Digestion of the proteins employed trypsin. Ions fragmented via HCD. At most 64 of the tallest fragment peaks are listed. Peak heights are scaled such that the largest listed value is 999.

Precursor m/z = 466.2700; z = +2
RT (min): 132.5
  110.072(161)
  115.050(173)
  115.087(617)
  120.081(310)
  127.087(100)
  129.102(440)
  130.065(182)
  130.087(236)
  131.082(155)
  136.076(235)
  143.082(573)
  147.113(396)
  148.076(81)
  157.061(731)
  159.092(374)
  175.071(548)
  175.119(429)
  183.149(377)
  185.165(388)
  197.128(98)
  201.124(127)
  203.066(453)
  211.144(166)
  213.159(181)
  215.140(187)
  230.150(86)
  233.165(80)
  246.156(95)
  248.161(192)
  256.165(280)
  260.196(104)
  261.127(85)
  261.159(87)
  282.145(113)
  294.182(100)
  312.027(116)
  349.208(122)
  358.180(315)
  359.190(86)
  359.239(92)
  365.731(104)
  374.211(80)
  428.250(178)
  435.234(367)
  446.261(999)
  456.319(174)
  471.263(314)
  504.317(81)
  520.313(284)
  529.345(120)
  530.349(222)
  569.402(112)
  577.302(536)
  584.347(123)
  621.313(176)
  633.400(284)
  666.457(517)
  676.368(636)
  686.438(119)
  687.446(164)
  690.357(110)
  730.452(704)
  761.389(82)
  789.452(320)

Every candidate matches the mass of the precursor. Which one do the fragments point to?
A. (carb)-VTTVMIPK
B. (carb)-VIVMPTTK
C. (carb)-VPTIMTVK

Pick B, (carb)-VIVMPTTK.

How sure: near certain
Matched peaks: 115.087 (a1), 129.102 (y1-18), 130.087 (y1-17), 143.082 (b1), 147.113 (y1), 230.150 (y2-18), 248.161 (y2), 256.165 (b2), 349.208 (y3), 428.250 (y4-18), 446.261 (y4), 577.302 (y5), 676.368 (y6), 789.452 (y7)